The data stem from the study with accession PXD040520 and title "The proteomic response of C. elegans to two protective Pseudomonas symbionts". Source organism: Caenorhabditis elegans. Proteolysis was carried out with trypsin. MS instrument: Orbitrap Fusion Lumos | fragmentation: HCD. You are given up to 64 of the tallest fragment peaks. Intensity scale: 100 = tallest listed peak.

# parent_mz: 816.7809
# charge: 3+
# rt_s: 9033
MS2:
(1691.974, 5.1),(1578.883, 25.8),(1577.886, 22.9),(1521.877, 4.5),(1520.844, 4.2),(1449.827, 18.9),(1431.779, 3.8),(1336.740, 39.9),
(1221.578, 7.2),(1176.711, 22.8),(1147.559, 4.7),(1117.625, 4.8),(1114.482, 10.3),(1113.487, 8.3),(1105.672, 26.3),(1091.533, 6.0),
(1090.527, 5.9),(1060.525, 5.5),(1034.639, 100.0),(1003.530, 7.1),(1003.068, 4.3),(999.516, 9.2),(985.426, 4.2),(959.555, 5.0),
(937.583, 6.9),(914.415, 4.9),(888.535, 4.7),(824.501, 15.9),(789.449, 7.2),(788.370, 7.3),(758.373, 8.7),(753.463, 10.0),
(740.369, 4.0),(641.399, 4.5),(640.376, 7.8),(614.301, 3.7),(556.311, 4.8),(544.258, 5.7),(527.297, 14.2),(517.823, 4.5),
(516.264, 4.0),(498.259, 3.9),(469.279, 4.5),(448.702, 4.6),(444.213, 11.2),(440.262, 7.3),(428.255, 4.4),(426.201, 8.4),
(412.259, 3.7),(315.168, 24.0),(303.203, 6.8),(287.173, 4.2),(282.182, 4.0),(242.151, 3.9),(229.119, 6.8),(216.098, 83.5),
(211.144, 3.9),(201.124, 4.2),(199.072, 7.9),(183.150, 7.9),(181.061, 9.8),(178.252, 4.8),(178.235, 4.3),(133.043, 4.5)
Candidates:
* SQVESGGLIGAIC[Carbamidomethyl]AAPIALLSHGVK (near certain)
Cleavages seen: 18 of 24
Protein: Glutathione-independent glyoxalase DJR-1.1 (djr-1.1, P90994)
Matched peaks: 303.203 = y3; 440.262 = y4; 527.297 = y5; 640.376 = y6; 753.463 = y7; 824.501 = y8; 937.583 = y9; 1034.639 = y10; 517.823 = y10^2; 1105.672 = y11; 1176.711 = y12; 1336.740 = y13; 1449.827 = y14; 1577.886 = y16; 789.449 = y16^2; 959.555 = y20^2; 1003.068 = y21^2; 216.098 = b2; 315.168 = b3; 444.213 = b4; 758.373 = b8; 999.516 = b11; 199.072 = b2-NH3; 426.201 = b4-H2O; 740.369 = b8-H2O; 287.173 = a3; 183.150 = int PI-CO; 201.124 = int LS; 211.144 = int PI; 229.119 = int VE; 242.151 = int IGA; 282.182 = int API; 133.043 = imm. C(cam); 1578.883 = y16 13C